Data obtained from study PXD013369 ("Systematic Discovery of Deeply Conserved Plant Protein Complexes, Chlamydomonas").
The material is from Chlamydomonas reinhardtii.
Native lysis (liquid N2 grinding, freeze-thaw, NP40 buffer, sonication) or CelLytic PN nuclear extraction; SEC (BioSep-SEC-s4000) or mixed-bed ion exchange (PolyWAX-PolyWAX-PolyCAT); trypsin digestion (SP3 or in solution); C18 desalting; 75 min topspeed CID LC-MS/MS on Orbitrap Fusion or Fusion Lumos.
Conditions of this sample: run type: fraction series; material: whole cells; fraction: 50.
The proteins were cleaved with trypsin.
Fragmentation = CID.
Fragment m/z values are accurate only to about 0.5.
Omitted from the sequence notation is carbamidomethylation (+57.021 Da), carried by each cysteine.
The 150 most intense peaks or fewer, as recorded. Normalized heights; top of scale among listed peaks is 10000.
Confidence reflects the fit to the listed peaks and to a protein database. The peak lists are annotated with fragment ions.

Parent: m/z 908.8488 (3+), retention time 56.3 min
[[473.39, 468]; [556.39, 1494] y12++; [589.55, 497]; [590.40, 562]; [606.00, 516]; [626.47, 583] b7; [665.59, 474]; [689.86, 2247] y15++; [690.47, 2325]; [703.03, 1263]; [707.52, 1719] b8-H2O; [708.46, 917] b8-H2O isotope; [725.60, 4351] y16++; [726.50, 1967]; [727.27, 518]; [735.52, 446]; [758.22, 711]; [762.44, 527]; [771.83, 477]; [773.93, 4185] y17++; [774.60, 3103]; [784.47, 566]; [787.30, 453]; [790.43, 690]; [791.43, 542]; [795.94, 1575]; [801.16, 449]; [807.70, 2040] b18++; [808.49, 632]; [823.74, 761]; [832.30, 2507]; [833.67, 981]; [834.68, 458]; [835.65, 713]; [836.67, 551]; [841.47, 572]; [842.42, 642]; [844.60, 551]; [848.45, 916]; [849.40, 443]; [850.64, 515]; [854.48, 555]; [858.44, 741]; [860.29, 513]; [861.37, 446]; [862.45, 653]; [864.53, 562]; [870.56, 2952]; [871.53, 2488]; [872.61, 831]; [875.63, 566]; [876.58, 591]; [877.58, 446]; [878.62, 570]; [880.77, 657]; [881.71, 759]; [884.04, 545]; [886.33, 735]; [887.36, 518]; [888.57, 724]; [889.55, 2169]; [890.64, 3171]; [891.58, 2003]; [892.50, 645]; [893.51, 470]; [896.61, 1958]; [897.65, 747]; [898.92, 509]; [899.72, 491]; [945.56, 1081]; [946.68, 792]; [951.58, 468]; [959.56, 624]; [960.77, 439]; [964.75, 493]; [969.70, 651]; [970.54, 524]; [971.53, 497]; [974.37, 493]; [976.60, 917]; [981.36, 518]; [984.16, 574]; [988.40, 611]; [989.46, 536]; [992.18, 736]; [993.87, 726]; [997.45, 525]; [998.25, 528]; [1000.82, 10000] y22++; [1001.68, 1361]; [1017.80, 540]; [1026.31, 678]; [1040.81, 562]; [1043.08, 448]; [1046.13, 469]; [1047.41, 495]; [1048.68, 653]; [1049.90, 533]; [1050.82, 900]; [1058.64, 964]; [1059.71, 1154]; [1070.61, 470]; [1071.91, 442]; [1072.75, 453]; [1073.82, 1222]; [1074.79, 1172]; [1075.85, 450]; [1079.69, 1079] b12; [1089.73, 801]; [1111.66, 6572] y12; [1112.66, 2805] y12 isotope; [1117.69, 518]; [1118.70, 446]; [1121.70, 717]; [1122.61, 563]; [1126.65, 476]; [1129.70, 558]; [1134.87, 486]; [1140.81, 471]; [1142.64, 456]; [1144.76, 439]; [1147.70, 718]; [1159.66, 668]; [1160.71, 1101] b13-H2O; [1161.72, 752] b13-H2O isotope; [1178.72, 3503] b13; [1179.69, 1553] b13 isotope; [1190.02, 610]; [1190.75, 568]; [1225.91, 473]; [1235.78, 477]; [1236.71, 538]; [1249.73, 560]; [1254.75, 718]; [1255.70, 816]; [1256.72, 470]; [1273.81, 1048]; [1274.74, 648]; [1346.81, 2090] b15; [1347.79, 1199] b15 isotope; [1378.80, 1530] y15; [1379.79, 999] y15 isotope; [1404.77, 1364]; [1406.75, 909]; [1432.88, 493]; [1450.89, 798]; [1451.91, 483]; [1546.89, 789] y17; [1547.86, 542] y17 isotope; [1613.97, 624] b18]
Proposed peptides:
1. LVAAGTLVPAADVPAPAVPQDLAAAVAAGK (90%)
Mods: none
Error: +0.9 ppm
Matched intensity: 35%
Bond coverage: 7 of 29
Source protein: ATP citrate synthase (CHLRE_02g088600v5, A0A2K3E135)
Protein's organism: Chlamydomonas reinhardtii
Precursor neutral mass: 2723.525 Da
Residues the ladder does not order: L1-L7, P9-D12, P16-V18, P19-K30